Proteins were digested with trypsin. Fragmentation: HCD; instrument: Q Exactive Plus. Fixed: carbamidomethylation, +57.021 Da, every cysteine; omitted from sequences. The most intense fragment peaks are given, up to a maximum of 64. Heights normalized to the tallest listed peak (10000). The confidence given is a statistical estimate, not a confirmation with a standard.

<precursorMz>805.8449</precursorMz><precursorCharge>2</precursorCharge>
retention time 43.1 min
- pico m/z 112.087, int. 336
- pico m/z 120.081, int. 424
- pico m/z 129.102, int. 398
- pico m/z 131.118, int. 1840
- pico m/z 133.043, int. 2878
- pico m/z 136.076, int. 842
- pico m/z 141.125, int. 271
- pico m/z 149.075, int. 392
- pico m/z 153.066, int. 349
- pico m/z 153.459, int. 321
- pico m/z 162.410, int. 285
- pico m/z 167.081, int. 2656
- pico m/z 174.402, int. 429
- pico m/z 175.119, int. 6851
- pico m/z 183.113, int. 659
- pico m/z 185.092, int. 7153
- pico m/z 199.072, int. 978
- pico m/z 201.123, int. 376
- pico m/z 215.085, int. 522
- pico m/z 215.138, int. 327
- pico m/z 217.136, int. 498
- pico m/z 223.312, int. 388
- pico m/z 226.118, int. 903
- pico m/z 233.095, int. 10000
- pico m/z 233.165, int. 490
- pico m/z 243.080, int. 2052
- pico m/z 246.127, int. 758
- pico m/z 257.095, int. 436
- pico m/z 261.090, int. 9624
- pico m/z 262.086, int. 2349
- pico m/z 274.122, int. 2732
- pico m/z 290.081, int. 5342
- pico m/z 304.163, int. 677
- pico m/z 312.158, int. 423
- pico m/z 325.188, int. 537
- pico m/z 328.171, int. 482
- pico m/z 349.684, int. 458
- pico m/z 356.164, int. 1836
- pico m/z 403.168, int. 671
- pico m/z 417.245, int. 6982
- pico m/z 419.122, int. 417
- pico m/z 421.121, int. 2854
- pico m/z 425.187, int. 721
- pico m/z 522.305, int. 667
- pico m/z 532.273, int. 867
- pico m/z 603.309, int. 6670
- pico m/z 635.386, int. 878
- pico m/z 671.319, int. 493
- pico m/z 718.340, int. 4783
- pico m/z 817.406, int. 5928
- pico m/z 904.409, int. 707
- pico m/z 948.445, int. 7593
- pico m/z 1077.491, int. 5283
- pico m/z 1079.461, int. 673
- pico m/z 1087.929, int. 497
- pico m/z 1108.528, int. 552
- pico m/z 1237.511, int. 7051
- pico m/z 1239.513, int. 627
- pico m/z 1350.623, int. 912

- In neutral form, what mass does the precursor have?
  1609.675 Da. Working: subtract the proton mass 1.00728 from the m/z, then multiply by 2.

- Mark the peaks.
  175.119 y1 +R, 304.163 y2 +E, 417.245 y3 +L, 532.273 y4 +D, 603.309 y5 +A, 718.340 y6 +D, 817.406 y7 +V, 948.445 y8 +M, 1077.491 y9 +E, 1237.511 y10 +C, 261.090 b2 +EM, 243.080 b2-H2O, 356.164 b3-H2O, 233.095 a2, 246.127 internal IC-CO, 262.086 internal CE-CO, 274.122 internal IC, 290.081 internal CE, 403.168 internal ICE, 421.121 internal CEM, 112.087 imm. R-NH3, 133.043 imm. C(cam)

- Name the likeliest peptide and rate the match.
  EMICEMVDADLER - 0.99

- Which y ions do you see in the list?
  y1, y2, y3, y4, y5, y6, y7, y8, y9 and y10.

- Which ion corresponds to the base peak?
  The signal at m/z 233.095 is annotated a2: the first 2 residues (EM), charge 1+, minus CO.

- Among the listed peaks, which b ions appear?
  b2.